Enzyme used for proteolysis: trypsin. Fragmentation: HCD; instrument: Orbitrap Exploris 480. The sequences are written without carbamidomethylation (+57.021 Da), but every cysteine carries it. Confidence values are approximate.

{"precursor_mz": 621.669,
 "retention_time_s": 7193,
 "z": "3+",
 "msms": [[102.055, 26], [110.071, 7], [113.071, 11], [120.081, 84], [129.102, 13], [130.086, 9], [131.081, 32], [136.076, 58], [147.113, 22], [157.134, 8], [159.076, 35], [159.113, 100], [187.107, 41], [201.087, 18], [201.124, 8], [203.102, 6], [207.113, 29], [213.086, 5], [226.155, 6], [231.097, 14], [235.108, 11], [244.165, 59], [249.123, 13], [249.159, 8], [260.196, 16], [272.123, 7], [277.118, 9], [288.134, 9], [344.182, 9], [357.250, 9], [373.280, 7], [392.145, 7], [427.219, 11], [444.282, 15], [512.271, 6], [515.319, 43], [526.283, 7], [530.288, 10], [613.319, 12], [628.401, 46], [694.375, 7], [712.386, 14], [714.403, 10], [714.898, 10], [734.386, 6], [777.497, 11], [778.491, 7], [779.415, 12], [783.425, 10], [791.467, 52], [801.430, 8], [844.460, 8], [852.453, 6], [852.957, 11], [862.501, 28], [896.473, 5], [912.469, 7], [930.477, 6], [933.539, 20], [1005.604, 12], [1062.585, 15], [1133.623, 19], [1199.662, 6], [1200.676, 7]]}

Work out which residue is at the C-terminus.
Lysine (K).

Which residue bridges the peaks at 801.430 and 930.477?
Between the peaks lies a gap of 129.047, matching glutamate (E), for which the residue mass is 129.043.

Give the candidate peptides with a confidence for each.
#1 SVTELTVAEAAYLASLPK [90%]

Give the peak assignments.
ion	m/z
y1	147.11
y2	244.17
y3	357.25
y4	444.28
y5	515.32
y6	628.40
y7	791.47
y8	862.50
y9	933.54
y10	1062.59
y11	1133.62
b2	187.11
b8	801.43
b9	930.48
y1-18	129.10
y1-17	130.09
y2-18	226.16
y5-18(2+)	249.16
b5-18	512.27
b6-18	613.32
b7-18	712.39
b8-18	783.43
b9-18	912.47
a2	159.11
internal AS-28	131.08
internal AS	159.08
internal AE	201.09
internal VT	201.12
internal TE-28	203.10
internal AY-28	207.11
internal TE-18	213.09
internal TE	231.10
internal AY	235.11
internal AEA	272.12
internal TEL	344.18
Imm-E	102.06
Imm-Y	136.08

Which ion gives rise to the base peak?
Peak m/z 159.113 -> a2: the first 2 residues (SV), charge 1+, minus CO.